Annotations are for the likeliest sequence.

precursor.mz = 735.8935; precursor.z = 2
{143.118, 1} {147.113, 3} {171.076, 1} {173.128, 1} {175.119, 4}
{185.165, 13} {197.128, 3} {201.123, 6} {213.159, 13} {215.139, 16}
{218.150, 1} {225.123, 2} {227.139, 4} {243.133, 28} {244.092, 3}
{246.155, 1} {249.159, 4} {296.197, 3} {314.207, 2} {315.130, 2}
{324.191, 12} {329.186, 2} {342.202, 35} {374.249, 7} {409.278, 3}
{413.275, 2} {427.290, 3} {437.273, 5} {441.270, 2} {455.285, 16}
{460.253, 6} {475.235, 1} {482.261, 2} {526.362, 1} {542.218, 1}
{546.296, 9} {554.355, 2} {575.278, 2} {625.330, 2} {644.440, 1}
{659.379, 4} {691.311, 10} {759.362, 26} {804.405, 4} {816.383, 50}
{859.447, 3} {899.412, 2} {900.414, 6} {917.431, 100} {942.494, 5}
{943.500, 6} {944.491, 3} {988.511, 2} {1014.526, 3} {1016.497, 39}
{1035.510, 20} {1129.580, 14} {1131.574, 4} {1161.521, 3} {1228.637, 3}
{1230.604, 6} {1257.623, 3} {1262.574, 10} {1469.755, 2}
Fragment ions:
ion	m/z
y9+	917.431
y8+	816.383
y10+	1016.497
b3+	342.202
b2+	243.133
y7+	759.362
a2+	215.139
b4+	455.285
y11+	1129.580
int. LV	213.159
int. LV-CO	185.165
b3-H2O+	324.191
y4+	460.253
y2-NH3+	201.123
b4-H2O+	437.273
a4+	427.290
y1+	147.113
y5+	575.278
b5+	554.355
int. VLVT	413.275
y9-H2O+	899.412
b2-H2O+	225.123
a3+	314.207
int. PSDNQ	542.218
y2+	218.150
a5+	526.362
Interpretation: ELVLVTGPSDNQAK
Reliability: very strong
Elemental formula: C63H107N17O23
Error: -0.1 ppm
Intensity explained: 72%
Cleavages seen: 10 of 13
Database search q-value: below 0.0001
Measured neutral mass: 1469.772 Da

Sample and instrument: Material from Homo sapiens was analysed. Recorded for this sample: material: kidney glomeruli (laser-microdissected, FFPE biopsy); clinical group: membranous nephropathy. Proteins were cut into peptides with trypsin. The peptides were measured on Q Exactive.